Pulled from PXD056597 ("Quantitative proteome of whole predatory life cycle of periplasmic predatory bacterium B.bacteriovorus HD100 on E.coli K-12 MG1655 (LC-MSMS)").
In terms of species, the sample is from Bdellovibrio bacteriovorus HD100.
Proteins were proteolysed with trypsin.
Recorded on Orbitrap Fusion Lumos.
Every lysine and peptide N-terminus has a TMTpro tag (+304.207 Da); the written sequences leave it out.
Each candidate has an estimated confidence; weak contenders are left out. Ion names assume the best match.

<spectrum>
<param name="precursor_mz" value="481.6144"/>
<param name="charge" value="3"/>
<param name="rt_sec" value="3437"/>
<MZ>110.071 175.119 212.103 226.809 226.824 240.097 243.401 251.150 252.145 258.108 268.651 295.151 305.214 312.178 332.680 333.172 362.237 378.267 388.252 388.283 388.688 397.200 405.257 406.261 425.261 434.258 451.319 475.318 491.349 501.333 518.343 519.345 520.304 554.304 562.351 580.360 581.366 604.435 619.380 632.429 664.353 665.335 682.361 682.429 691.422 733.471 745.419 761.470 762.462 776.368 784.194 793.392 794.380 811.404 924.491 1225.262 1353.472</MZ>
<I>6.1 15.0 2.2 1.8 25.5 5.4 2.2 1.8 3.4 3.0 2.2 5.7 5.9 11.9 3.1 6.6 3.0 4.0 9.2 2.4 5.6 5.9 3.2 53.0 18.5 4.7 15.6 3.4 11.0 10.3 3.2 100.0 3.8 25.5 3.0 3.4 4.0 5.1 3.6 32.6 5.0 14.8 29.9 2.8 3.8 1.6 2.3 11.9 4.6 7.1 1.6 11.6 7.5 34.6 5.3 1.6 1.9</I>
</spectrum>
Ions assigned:
519.345	b2
406.261	b1
811.404	y6
632.429	b3
682.361	y5
554.304	y4
425.261	y3
175.119	y1
665.335	y5-NH3
761.470	b4
312.178	y2
793.392	y6-H2O
491.349	a2
501.333	b2-H2O
794.380	y6-NH3
333.172	y5-NH3++
110.071	immonium H
305.214	intact tag
397.200	y6-H2O++
295.151	y2-NH3
240.097	internal-EQ-H2O
924.491	y7
604.435	a3
664.353	y5-H2O
378.267	a1
332.680	y5-H2O++
258.108	internal-EQ
268.651	y4-H2O++
251.150	internal-LH
733.471	a4
First choice: TLIEQELHR (99%)
Chemical formula: C57[13C]7H108N16[15N]2O19 | Calculated monoisotopic mass: 1441.8214 Da | Intensity explained: 78% | Bond coverage: 8 of 8 | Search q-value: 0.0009 | Protein: Putative cytoplasmic protein (Bd2665, Q6MJV3) | Taxon: Bdellovibrio bacteriovorus | Residues whose order the peaks leave open: none